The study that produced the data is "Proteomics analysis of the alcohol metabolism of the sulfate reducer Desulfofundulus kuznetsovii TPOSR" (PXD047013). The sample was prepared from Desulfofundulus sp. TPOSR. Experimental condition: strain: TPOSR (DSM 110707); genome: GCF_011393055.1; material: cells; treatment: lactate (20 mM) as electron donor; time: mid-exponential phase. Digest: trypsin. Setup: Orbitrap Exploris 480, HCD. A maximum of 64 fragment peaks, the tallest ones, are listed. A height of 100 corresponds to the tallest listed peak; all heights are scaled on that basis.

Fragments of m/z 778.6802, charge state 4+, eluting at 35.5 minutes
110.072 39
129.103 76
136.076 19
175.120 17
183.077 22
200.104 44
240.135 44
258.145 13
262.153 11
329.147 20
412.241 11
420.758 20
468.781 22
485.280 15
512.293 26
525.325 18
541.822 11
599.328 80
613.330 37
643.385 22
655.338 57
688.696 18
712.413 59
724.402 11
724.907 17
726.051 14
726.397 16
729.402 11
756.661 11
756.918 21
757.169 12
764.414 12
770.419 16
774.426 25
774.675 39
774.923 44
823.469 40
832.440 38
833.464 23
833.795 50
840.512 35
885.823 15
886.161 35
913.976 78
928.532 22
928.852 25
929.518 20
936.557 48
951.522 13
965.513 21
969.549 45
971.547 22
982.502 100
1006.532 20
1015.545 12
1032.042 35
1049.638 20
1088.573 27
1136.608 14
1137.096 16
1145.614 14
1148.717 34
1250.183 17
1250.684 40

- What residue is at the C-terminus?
  R, that is, arginine.

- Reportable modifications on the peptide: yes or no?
  None.

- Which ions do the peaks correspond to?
  175.120 -> y(1), 262.153 -> y(2), 512.293 -> y(4), 599.328 -> y(5), 712.413 -> y(6), 840.512 -> y(7), 420.758 -> y(7)++, 969.549 -> y(8), 485.280 -> y(8)++, 541.822 -> y(9)++, 724.402 -> y(12)++, 774.923 -> y(13)++, 832.440 -> y(14)++, 913.976 -> y(15)++, 982.502 -> y(16)++, 655.338 -> y(16)+++, 1032.042 -> y(17)++, 1088.573 -> y(18)++, 726.051 -> y(18)+++, 1250.183 -> y(21)++, 833.795 -> y(21)+++, 885.823 -> y(23)+++, 928.532 -> y(24)+++, 971.547 -> y(25)+++, 200.104 -> b(2), 329.147 -> b(3), 613.330 -> b(6), 823.469 -> b(8), 412.241 -> b(8)++, 936.557 -> b(9), 468.781 -> b(9)++, 1049.638 -> b(10), 525.325 -> b(10)++, 1148.717 -> b(11), 643.385 -> b(12)++, 724.907 -> b(13)++, 1015.545 -> b(18)++, 1136.608 -> b(20)++, 183.077 -> b(2)-NH3, 1006.532 -> b(18)-H2O++, 774.426 -> precursor-NH3++++, 240.135 -> internal EK-H2O, 258.145 -> internal EK, 110.072 -> immonium H, 136.076 -> immonium Y, 774.675 -> precursor-NH3++++ 13C, 886.161 -> y(23)+++ 13C, 1250.684 -> y(21)++ 13C

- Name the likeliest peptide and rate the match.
  #1 AQEKGVPLILVHYDTYTTIEKISHLSR (0.99)

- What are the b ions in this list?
  b2, b3, b6, b8, b9, b10, b11, b12, b13, b18 and b20.